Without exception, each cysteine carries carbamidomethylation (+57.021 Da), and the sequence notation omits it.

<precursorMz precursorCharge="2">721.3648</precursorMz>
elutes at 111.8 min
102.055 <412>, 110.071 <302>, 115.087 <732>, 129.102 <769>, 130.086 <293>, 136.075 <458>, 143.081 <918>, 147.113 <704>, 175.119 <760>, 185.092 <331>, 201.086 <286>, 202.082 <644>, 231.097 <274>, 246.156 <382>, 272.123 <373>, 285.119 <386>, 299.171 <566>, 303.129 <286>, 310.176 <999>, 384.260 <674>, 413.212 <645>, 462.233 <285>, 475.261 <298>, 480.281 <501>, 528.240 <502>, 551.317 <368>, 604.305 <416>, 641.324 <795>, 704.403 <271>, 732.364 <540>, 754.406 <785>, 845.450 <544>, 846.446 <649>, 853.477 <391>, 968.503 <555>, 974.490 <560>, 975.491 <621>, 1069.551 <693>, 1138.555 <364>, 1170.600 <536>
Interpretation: AAETTDVILDHEK, probability 0.99
Modified residues: none
Chemical formula: C61H100N16O24
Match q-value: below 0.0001
Protein: Arginine--tRNA ligase, cytoplasmic (rars1, Q7ZVF4)
Measured neutral mass: 1440.715 Da
Residues the ladder does not order: H11-E12
Annotated peaks:
102.055 <412> [imm. E], 110.071 <302> [imm. H], 115.087 <732> [a2], 129.102 <769> [y1-H2O], 130.086 <293> [y1-NH3], 136.075 <458> [?], 143.081 <918> [b2], 147.113 <704> [y1], 175.119 <760> [?], 185.092 <331> [?], 201.086 <286> [?], 202.082 <644> [?], 231.097 <274> [?], 246.156 <382> [?], 272.123 <373> [b3], 285.119 <386> [?], 299.171 <566> [?], 303.129 <286> [?], 310.176 <999> [?], 384.260 <674> [?], 413.212 <645> [y3], 462.233 <285> [?], 475.261 <298> [?], 480.281 <501> [?], 528.240 <502> [y4], 551.317 <368> [?], 604.305 <416> [?], 641.324 <795> [y5], 704.403 <271> [?], 732.364 <540> [?], 754.406 <785> [y6], 845.450 <544> [?], 846.446 <649> [?], 853.477 <391> [y7], 968.503 <555> [y8], 974.490 <560> [?], 975.491 <621> [?], 1069.551 <693> [y9], 1138.555 <364> [?], 1170.600 <536> [y10]

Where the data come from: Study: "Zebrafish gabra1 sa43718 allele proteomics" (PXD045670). The sample was sourced from Danio rerio. TCA precipitation, PreOmics iST tryptic digestion, C18 nanoLC (180 min gradient), Q Exactive Plus DDA top10 positive mode, label-free spectral counts. Recorded for this sample: material: whole brain homogenate. Digestion of the proteins employed trypsin.